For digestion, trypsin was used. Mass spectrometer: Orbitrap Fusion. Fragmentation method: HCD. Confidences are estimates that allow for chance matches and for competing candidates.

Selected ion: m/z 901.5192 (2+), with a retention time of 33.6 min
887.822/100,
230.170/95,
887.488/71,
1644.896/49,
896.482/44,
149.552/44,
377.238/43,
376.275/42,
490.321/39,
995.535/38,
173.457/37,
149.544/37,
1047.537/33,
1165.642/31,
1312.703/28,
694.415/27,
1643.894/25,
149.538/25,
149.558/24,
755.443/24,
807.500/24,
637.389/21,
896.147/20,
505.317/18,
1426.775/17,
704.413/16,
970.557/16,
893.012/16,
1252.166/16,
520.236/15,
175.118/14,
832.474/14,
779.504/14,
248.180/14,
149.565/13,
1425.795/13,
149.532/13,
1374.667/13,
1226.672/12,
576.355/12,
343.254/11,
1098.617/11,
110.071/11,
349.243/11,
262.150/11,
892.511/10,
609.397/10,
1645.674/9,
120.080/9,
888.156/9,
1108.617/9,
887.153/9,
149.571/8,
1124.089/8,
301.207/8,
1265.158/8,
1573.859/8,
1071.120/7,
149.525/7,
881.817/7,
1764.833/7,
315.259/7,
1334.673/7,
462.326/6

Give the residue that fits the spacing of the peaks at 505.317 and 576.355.
Gap of 71.038 observed, consistent with residue mass 71.037 for alanine (A).

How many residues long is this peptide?
Length: 11 residues.

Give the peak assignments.
120.080 is imm(F), 230.170 is whole tag, 349.243 is a1, 376.275 is y1, 377.238 is b1, 462.326 is a2, 490.321 is b2, 505.317 is y2, 576.355 is y3, 609.397 is a3, 637.389 is b3, 694.415 is b4, 704.413 is y4, 779.504 is a5, 807.500 is b5, 832.474 is y5, 892.511 is prec-H2O^2+, 893.012 is prec-NH3^2+, 970.557 is b6, 995.535 is y6, 1098.617 is b7, 1108.617 is y7, 1165.642 is y8, 1226.672 is b8, 1312.703 is y9, 1425.795 is y10

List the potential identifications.
[+229.1629]-FLFGIYQQAEK[+229.1629] (99%)

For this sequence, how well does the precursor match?
The m/z calculates to 901.5163, so the error is +3.2 ppm.